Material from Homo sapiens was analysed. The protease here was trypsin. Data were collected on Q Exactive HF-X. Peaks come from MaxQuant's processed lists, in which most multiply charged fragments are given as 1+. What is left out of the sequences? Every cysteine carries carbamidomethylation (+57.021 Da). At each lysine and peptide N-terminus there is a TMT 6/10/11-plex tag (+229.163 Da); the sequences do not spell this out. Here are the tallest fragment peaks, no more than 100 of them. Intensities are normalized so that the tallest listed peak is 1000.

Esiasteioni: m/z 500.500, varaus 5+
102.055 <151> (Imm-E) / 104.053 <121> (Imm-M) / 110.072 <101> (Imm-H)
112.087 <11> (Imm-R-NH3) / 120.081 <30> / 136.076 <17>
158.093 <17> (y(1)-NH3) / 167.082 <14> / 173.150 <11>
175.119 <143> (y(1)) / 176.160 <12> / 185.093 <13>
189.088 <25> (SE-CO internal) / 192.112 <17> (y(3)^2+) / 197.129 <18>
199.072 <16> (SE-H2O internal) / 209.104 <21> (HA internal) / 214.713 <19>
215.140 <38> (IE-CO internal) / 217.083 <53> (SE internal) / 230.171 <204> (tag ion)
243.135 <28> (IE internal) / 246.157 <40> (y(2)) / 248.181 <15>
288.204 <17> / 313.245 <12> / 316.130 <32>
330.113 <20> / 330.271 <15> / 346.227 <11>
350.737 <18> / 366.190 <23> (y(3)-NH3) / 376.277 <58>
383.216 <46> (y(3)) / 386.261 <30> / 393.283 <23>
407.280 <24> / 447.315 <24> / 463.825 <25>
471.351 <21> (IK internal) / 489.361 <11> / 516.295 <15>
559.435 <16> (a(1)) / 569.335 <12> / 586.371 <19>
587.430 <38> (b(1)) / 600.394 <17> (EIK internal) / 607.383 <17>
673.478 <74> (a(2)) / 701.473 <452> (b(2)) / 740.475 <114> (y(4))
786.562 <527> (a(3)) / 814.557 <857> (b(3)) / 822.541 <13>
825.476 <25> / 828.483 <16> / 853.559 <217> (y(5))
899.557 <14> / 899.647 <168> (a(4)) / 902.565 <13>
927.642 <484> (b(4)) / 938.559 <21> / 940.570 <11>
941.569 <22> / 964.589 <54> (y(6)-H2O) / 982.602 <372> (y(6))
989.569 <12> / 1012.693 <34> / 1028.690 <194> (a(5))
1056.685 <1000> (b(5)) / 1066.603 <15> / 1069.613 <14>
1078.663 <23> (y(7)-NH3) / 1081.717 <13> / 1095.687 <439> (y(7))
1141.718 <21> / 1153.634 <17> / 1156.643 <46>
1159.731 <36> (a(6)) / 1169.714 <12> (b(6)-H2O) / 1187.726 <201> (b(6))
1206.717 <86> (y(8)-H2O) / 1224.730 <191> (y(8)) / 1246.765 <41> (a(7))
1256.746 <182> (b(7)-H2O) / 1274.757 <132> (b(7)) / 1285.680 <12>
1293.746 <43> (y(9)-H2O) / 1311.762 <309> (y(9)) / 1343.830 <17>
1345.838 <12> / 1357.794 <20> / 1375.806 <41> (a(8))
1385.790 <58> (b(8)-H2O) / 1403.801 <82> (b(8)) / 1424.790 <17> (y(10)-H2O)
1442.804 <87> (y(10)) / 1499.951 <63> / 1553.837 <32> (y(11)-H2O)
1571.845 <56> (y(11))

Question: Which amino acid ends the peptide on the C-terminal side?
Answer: R, arginine.

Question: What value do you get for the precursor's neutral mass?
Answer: 2497.464 Da, found by subtracting 1.00728 from the m/z and multiplying the difference by 5.

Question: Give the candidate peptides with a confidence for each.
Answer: KNLIEMSELEIKHAR (near certain, 99%)

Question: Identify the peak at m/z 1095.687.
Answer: The signal at m/z 1095.687 is annotated y(7): the last 7 residues (LEIKHAR), charge 1+.

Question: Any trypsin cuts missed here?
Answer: No cut occurred after K1 and K12, so the count is 2.